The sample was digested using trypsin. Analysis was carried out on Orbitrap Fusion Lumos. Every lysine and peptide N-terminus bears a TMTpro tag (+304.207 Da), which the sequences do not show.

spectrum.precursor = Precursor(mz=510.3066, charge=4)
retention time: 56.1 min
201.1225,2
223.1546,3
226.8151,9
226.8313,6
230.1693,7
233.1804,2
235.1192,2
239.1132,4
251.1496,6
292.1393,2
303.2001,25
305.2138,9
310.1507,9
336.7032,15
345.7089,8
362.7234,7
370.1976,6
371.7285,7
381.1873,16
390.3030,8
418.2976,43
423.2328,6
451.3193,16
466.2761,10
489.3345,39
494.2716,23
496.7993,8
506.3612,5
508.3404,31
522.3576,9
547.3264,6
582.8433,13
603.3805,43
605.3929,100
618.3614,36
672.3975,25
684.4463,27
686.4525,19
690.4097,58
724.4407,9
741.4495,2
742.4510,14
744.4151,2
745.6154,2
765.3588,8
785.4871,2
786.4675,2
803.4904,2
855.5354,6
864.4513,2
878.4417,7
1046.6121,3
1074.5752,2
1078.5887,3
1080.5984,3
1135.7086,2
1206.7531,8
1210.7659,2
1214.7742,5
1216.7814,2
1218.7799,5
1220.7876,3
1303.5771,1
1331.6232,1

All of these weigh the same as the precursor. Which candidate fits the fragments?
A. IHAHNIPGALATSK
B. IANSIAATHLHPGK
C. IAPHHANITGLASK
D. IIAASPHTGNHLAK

Candidate B, IANSIAATHLHPGK.

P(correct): 99%
Annotated peaks: y1 at 451.3193 | y2 at 508.3404 | y3 at 605.3929 | y3++ at 303.2001 | y4 at 742.4510 | y4++ at 371.7285 | y5 at 855.5354 | y6++ at 496.7993 | y7++ at 547.3264 | y8++ at 582.8433 | y9++ at 618.3614 | b1 at 418.2976 | b2 at 489.3345 | b3 at 603.3805 | b4 at 690.4097 | b5 at 803.4904 | b8 at 1046.6121 | y4-H2O at 724.4407 | b4-H2O at 672.3975 | b5-H2O at 785.4871 | b5-NH3 at 786.4675 | a1 at 390.3030 | internal-SI at 201.1225 | internal-HL-CO at 223.1546 | internal-HP at 235.1192 | internal-TH at 239.1132 | internal-HL at 251.1496 | internal-HPG at 292.1393 | internal-ATH at 310.1507 | internal-AATH at 381.1873 | internal-ATHL at 423.2328 | tag ion at 305.2138